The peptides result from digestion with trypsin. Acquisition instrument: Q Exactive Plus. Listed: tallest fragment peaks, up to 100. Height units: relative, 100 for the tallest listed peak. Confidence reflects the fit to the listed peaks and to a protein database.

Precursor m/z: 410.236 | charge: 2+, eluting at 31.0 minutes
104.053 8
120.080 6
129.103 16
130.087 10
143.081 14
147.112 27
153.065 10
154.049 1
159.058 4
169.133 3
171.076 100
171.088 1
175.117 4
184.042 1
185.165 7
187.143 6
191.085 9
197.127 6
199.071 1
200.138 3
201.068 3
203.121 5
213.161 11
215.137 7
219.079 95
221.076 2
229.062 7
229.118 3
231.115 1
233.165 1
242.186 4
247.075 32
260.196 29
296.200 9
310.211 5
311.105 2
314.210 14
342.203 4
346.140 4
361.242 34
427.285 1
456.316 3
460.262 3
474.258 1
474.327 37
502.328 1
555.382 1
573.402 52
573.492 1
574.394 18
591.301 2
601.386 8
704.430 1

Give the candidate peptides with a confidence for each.
1. DMVITLK (0.99)

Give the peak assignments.
104.053 = imm. M; 129.103 = y1-H2O; 130.087 = y1-NH3; 147.112 = y1; 185.165 = int. VI-CO; 187.143 = int. IT-CO; 197.127 = int. IT-H2O; 203.121 = int. MV-CO; 213.161 = int. VI; 215.137 = int. IT; 219.079 = a2; 229.062 = b2-H2O; 231.115 = int. MV; 242.186 = y2-H2O; 247.075 = b2; 260.196 = y2; 346.140 = b3; 361.242 = y3; 456.316 = y4-H2O; 474.327 = y4; 555.382 = y5-H2O; 573.402 = y5; 704.430 = y6

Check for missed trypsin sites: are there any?
No missed cleavages.

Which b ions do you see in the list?
b2 and b3.

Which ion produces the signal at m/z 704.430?
The ion y6 gives the peak at m/z 704.430; it corresponds to the last 6 residues (MVITLK), charge 1+.

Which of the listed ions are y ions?
y1, y2, y3, y4, y5 and y6.